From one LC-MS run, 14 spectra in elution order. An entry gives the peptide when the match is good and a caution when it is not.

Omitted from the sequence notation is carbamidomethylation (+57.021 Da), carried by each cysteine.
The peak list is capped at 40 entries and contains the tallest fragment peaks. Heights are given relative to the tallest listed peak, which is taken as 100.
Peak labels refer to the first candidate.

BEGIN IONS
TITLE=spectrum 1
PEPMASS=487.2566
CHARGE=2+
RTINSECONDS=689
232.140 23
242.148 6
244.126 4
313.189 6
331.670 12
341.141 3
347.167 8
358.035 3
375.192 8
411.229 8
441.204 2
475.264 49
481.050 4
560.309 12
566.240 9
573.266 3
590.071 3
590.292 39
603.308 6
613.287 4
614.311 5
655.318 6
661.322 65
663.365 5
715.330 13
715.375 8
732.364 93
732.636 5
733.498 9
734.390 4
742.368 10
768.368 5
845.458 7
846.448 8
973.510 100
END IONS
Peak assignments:
y2+ +GR 232.140
y3+ +D 347.167
y4+ +K 475.264
y5+ +D 590.292
y6+ +A 661.322
y7+ +A 732.364
y8+ +I 845.458
b3+ +GAI 242.148
b4+ +A 313.189
b8+ 742.368
y5-NH3+ 573.266
y7-NH3+ 715.330
prec+ 973.510
Top hit: GAIAADKDGR (confident, 99%)
Elemental formula: C39H68N14O15
Mass error: -0.2 ppm
Measured neutral mass: 972.499 Da

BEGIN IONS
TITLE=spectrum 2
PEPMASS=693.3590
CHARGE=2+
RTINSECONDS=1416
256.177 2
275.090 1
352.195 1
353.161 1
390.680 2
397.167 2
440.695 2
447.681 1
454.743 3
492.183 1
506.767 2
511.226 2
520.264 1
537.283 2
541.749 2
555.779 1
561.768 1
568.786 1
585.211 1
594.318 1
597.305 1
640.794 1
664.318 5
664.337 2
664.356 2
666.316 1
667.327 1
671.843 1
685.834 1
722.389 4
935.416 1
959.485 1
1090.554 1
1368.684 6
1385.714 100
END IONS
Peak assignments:
y5+ 664.318
b2+ +RV 256.177
b6+ 722.389
b7++ +W 454.743
b8++ +M 520.264
b9++ +A 555.779
b10-H2O++ 597.305
prec+ 1385.714
Top hit: RVITHDWMATR (fairly confident, 90%)
Elemental formula: C60H96N20O16S
Mass error: +0.0 ppm
Measured neutral mass: 1384.703 Da

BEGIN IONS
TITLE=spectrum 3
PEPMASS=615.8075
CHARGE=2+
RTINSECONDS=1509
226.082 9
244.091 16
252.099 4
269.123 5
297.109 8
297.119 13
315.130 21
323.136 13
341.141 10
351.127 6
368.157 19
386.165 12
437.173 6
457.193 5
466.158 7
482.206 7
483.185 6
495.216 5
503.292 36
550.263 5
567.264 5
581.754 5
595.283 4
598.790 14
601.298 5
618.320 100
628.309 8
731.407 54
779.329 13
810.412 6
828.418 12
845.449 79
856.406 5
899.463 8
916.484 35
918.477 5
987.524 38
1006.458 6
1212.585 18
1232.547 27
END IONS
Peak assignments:
y4+ 503.292
y5+ +D 618.320
y6+ +L 731.407
y7+ +N 845.449
y8+ +A 916.484
y9+ +A 987.524
b2+ +EN 244.091
b3+ +A 315.130
b4+ +A 386.165
y5-NH3+ 601.298
y7-NH3+ 828.418
y8-NH3+ 899.463
b2-H2O+ 226.082
b3-H2O+ 297.119
b4-H2O+ 368.157
b5-H2O+ 482.206
b5-NH3+ 483.185
b6-H2O+ 595.283
Top hit: ENAANLDLNTR (confident, 99%)
Elemental formula: C49H83N17O20
Mass error: +0.3 ppm
Measured neutral mass: 1229.600 Da

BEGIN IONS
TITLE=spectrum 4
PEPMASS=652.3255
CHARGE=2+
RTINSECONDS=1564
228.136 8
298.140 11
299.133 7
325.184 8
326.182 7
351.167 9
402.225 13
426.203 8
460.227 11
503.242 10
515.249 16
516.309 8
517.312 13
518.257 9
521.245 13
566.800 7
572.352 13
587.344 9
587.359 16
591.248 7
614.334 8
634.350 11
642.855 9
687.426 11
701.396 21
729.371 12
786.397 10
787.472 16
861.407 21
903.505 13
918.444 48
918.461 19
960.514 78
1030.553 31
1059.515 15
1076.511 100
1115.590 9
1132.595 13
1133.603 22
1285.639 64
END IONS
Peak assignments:
y5+ 572.352
y6+ +E 701.396
y8+ +GC 918.444
y10+ +SA 1076.511
b2+ +QV 228.136
b3-NH3+ 298.140
b5-NH3+ 426.203
Top hit: QVSAGCENGLLR (fairly confident, 90%)
Elemental formula: C52H90N18O19S
Mass error: +1.1 ppm
Measured neutral mass: 1302.636 Da
Apparently also in the isolation window: AVTAGDTVAIAANK/2 at m/z 651.36, with b6+ 515.249, b9+ 786.397, y8+ 787.472, y11+ 1030.553

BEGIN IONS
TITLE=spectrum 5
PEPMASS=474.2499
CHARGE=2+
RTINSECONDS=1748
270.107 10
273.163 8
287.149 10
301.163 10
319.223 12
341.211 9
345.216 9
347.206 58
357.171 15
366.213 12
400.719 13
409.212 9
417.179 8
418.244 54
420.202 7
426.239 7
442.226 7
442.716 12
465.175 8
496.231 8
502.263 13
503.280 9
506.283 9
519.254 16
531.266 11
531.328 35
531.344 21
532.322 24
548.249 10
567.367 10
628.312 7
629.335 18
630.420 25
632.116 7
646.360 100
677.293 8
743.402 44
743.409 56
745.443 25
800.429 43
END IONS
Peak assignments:
y3+ +ATR 347.206
y4+ +A 418.244
y5+ +L 531.328
y6+ +D 646.360
y7+ +P 743.402
y8+ +G 800.429
y8++ 400.719
b4+ 417.179
Top hit: FGPDLAATR (confident, 99%)
Elemental formula: C42H66N12O13
Mass error: -2.1 ppm
Measured neutral mass: 946.485 Da

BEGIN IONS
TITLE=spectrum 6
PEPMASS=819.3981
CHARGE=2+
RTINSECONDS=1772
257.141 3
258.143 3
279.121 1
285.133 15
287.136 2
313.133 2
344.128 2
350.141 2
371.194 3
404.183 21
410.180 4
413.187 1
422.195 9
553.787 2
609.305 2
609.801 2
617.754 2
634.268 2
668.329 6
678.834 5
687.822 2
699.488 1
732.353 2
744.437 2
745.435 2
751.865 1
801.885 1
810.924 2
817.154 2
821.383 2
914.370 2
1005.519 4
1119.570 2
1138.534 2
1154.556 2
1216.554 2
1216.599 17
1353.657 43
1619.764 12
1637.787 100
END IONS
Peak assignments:
y7+ 744.437
y11+ 1216.599
y12+ +H 1353.657
b2+ +HF 285.133
b3+ +H 422.195
b5+ +PD 634.268
b13++ 732.353
y12-H2O++ 668.329
b3-H2O+ 404.183
b11-NH3++ 617.754
a2+ 257.141
prec+ 1637.787
int(ANT) 287.136
int(PDM) 344.128
Top hit: HFHPDMEAANTLVR (fairly confident, 90%)
Elemental formula: C71H108N22O21S
Mass error: +2.2 ppm
Measured neutral mass: 1636.782 Da

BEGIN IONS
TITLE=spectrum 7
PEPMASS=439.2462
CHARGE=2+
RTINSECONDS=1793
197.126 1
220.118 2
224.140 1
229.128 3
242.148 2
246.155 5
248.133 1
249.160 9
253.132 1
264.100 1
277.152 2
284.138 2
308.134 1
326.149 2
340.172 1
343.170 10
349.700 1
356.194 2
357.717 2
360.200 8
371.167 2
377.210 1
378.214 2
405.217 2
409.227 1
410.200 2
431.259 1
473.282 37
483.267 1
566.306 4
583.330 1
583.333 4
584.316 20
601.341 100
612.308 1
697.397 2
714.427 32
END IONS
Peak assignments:
y2+ +AR 246.155
y4+ +QV 473.282
y5+ +Q 601.341
b2+ +LY 277.152
b3+ +Q 405.217
y2-NH3+ 229.128
y5-NH3+ 584.316
a2+ 249.160
int(QQV) 356.194
Top hit: LYQQVAR (tentative, 40%) / YLQQVAR (doubtful, 35%)
The peaks leave doubt about the order of one residue pair.
Measured neutral mass: 876.478 Da

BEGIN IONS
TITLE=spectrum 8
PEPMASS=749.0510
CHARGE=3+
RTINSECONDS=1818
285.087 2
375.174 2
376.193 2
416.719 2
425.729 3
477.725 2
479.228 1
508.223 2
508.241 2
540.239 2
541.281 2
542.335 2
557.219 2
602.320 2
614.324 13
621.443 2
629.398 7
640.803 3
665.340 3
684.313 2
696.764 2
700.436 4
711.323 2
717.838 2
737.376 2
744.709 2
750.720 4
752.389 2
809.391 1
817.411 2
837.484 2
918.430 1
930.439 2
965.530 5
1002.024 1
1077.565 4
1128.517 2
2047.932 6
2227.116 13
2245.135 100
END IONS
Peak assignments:
y5+ 629.398
y6+ +A 700.436
y7+ +H 837.484
y9++ +DE 541.281
b6+ 614.324
b7++ +H 376.193
b8++ +V 425.729
b8-H2O++ 416.719
prec+ 2245.135
Top hit: RSGVVDHVAENDEHALEIVR (fairly confident, 90%)
Elemental formula: C94H153N31O33
Mass error: +2.9 ppm
Measured neutral mass: 2244.131 Da

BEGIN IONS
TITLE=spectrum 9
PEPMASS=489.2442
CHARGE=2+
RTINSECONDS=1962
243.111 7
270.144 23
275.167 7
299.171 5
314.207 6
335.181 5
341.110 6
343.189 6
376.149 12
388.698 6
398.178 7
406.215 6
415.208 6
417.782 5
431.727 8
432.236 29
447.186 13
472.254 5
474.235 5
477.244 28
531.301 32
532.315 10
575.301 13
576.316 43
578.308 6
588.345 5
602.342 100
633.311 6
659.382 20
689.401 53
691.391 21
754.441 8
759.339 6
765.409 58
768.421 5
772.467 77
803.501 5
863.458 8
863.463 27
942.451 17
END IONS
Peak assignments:
y3+ +WAR 432.236
y4+ +V 531.301
y5+ +A 602.342
y6+ +Y 765.409
y7++ +P 431.727
b3+ +DPY 376.149
b4+ +A 447.186
y3-NH3+ 415.208
Top hit: DPYAVWAR (confident, 99%)
Elemental formula: C46H64N12O12
Mass error: -2.9 ppm
Measured neutral mass: 976.474 Da

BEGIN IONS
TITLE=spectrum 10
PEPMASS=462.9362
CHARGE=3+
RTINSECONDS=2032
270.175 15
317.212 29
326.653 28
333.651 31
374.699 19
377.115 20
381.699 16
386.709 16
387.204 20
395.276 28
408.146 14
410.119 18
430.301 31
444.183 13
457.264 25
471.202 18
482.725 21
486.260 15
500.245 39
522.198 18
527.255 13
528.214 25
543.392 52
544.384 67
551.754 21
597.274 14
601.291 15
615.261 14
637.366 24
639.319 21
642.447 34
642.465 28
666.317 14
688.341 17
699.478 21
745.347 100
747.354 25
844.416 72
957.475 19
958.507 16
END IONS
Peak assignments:
y4+ 430.301
y5+ +L 543.392
y6+ +V 642.447
y7+ +G 699.478
y12++ 637.366
b4+ 500.245
b5+ +T 601.291
b7+ +SG 745.347
b8+ +V 844.416
prec-NH3+++ 457.264
Top hit: LDRDTSGVLLLGK (confident, 99%)
Elemental formula: C60H107N17O20
Mass error: -0.8 ppm
Measured neutral mass: 1385.787 Da

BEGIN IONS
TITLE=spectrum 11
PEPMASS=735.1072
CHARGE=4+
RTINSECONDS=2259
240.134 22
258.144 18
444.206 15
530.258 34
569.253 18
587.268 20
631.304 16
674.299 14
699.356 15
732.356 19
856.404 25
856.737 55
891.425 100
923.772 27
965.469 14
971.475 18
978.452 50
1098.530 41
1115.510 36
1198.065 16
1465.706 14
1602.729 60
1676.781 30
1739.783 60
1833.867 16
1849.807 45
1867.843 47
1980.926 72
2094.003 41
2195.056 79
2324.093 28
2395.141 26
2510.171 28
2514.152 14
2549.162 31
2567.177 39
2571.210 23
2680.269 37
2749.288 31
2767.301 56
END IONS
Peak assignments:
y4+ 530.258
y5+ +T 631.304
y7+ +PY 891.425
y8+ +S 978.452
y9+ +H 1115.510
y11++ +MT 674.299
y14+ +PAS 1602.729
y15+ +H 1739.783
y16+ +Q 1867.843
y17+ +I 1980.926
y18+ +L 2094.003
y19+ +T 2195.056
y19+++ 732.356
y20+ +E 2324.093
y21+ +A 2395.141
y21++ 1198.065
y22+ +D 2510.171
y23+ +G 2567.177
y23+++ 856.404
y24+ +L 2680.269
y25+ +S 2767.301
b3+ +AVS 258.144
y16-H2O+ 1849.807
y23-H2O+ 2549.162
y25-H2O+ 2749.288
b3-H2O+ 240.134
b19-H2O++ 971.475
y23+++ iso1 856.737
Top hit: AVSLGDAETLIQHPASMTHSPYTPEER (confident, 99%)
Elemental formula: C126H197N35O44S
Mass error: +0.8 ppm
Measured neutral mass: 2936.400 Da

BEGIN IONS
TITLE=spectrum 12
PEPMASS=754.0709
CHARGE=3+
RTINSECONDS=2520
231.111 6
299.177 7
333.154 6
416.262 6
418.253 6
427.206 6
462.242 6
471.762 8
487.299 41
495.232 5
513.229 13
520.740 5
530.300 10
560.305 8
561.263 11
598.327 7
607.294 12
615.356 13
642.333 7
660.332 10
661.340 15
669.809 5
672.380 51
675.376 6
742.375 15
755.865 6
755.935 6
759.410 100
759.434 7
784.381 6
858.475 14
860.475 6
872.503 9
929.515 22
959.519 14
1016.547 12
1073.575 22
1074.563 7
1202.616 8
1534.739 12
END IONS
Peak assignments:
y4+ 416.262
y5+ +A 487.299
y6+ +Q 615.356
y7+ +G 672.380
y9+ +LS 872.503
y10+ +G 929.515
y11+ +S 1016.547
y12+ +G 1073.575
y13+ +E 1202.616
b3+ +LGQ 299.177
b5+ +FD 561.263
b6+ +V 660.332
b7+ +V 759.410
b8+ +V 858.475
b9+ +T 959.519
y6-NH3+ 598.327
b6-H2O+ 642.333
b7-NH3+ 742.375
int(GQF) 333.154
Top hit: LGQFDVVVTVEGSGLSGQAGAIR (confident, 99%)
Elemental formula: C98H162N28O33
Mass error: +2.2 ppm
Measured neutral mass: 2259.191 Da

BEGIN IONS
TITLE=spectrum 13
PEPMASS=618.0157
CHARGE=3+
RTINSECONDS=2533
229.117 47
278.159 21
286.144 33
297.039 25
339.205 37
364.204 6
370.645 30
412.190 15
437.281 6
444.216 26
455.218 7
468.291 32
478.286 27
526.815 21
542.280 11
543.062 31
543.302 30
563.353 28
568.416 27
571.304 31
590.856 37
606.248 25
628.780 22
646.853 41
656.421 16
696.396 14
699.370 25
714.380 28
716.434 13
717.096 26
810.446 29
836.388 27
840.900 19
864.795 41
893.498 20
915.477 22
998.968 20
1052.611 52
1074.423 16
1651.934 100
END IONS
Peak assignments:
y6+ 716.434
y9++ +PAA 478.286
y10+ +P 1052.611
y10++ 526.815
y11++ +K 590.856
y15+ 1651.934
b5+ 543.302
y12-NH3++ 646.853
b4-H2O+ 339.205
Top hit: TVGVWEKPPAALLDSLR (fairly confident, 90%)
Elemental formula: C85H138N22O24
Mass error: -0.1 ppm
Measured neutral mass: 1851.025 Da

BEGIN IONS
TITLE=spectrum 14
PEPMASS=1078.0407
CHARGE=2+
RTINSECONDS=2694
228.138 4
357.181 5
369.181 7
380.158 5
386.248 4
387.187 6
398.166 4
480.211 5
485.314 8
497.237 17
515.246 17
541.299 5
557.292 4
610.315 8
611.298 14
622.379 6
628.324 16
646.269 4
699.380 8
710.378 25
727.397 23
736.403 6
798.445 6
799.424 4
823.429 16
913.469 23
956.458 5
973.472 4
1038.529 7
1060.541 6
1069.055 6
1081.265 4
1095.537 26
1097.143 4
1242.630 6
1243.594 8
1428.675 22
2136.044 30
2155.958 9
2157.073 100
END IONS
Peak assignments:
y6+ 736.403
y7+ +S 823.429
y10+ +GGT 1038.529
y11+ +G 1095.537
y12+ +F 1242.630
y14+ +AD 1428.675
b5+ 515.246
b6+ +L 628.324
b7+ +V 727.397
b8+ +A 798.445
b9+ +D 913.469
b10+ +F 1060.541
b4-H2O+ 398.166
b5-H2O+ 497.237
b6-H2O+ 610.315
b6-NH3+ 611.298
b7-NH3+ 710.378
int(DATV) 387.187
Top hit: QDATVLVADFGGGTSDFSLVR (fairly confident, 90%)
Elemental formula: C94H147N25O33
Mass error: +3.5 ppm
Measured neutral mass: 2154.067 Da

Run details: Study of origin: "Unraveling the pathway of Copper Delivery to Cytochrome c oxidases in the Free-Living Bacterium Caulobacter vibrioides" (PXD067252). Sample source (organism): Caulobacter vibrioides NA1000. Recorded for this sample: strain: NA1000; material: whole cells. The proteins were cleaved with trypsin. Recorded on timsTOF Pro.